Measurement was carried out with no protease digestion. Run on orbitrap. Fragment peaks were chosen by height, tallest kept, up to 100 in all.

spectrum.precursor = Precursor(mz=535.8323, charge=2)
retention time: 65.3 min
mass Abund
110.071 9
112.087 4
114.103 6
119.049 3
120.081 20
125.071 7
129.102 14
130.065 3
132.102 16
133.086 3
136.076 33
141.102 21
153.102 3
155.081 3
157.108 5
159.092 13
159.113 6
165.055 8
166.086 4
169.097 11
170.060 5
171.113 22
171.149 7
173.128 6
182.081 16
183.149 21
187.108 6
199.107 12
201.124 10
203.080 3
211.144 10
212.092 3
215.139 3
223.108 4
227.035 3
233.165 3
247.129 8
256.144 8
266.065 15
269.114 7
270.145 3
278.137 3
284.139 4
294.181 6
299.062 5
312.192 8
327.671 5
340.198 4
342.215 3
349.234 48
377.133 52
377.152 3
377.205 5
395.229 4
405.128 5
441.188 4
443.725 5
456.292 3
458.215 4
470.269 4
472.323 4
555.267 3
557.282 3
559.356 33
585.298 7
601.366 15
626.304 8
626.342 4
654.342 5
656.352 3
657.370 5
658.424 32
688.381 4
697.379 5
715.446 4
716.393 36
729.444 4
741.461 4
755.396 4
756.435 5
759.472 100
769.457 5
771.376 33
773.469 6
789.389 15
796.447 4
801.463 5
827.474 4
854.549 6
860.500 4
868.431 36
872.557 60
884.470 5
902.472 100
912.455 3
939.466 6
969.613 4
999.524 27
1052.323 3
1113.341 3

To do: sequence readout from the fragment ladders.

Given a precursor m/z of 535.8323 and a charge of 2+, the neutral mass equals 1069.650 Da.

y series, C-terminal residue first, counted from water plus a proton (19.018):
y1 132.102: +113.084 = L/I
y 472.323: +340.221 = a gap, not read here
y 559.356: +87.033 = S
y 658.424: +99.068 = V
y 759.472: +101.048 = T
y 872.557: +113.085 = L/I
y 969.613: +97.056 = P
Taking the last y ion from MH+ leaves 101.04 = T

b ions, from the N-terminus, starting at a proton (1.007):
b2 199.107: +198.100 = a mass that would fit P + T
b3 312.192: +113.085 = L/I

Putting the steps together: TPLTVS<340.221>L. This is not a full sequence. L stands for leucine or isoleucine, which have the same mass.

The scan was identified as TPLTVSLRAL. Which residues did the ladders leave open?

340.221: LRA, 340.222 by calculation
Whole peptide: calculated 1069.650 Da, measured 1069.650.

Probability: 99%
Ions assigned:
132.102,y1
472.323,y4
559.356,y5
658.424,y6
759.472,y7
872.557,y8
969.613,y9
199.107,b2
312.192,b3
342.215,y3-NH3
741.461,y7-H2O
854.549,y8-H2O
294.181,b3-H2O
395.229,b4-H2O
171.113,a2
456.292,VSLR internal
112.087,immonium R-NH3
Likely also present: APWDRVVDL/2 at m/z 535.78, with b2 169.097, y2 247.129, y5 601.366, b5 626.304, y6 716.393, y7 902.472, b8 939.466, y8 999.524